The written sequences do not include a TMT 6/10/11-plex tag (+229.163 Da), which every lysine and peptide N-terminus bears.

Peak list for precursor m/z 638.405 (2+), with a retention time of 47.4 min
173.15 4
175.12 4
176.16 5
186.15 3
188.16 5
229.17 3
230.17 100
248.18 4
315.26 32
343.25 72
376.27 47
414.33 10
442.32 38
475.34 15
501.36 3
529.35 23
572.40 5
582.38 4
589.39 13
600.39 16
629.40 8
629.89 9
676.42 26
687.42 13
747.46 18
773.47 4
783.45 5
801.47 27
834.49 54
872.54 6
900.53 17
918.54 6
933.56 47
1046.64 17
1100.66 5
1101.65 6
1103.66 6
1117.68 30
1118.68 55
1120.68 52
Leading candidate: LVSASNVK
Confidence: high
Other possibilities: nothing close
Modifications: only the fixed ones
Formula: C51[13C]8H104N12[15N]2O16
Bond coverage: 7 of 7
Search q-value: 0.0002
Source protein: LD05679p (Lipt1, Q8SX78)
Organism: Drosophila melanogaster
Neutral mass: 1274.795 Da
Order not shown by the fragments: none
Peak identities:
173.15 4 ?
175.12 4 ?
176.16 5 ?
186.15 3 ?
188.16 5 ?
229.17 3 ?
230.17 100 tag ion
248.18 4 ?
315.26 32 a1
343.25 72 b1
376.27 47 y1
414.33 10 a2
442.32 38 b2
475.34 15 y2
501.36 3 a3
529.35 23 b3
572.40 5 a4
582.38 4 b4-18
589.39 13 y3
600.39 16 b4
629.40 8 precursor-18(2+)
629.89 9 precursor-17(2+)
676.42 26 y4
687.42 13 b5
747.46 18 y5
773.47 4 a6
783.45 5 b6-18
801.47 27 b6
834.49 54 y6
872.54 6 a7
900.53 17 b7
918.54 6 ?
933.56 47 y7
1046.64 17 ?
1100.66 5 ?
1101.65 6 ?
1103.66 6 ?
1117.68 30 ?
1118.68 55 ?
1120.68 52 ?

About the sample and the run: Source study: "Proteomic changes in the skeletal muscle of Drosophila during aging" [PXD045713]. Organism of origin: Drosophila melanogaster. Sample conditions: run type: fraction series; strain: w1118; material: thorax (skeletal muscle), male; mixed conditions: age 1 week and 8 weeks; fraction: 5. Peptides were produced with trypsin as the protease. Fragment spectra were generated by HCD and measured on Orbitrap Fusion.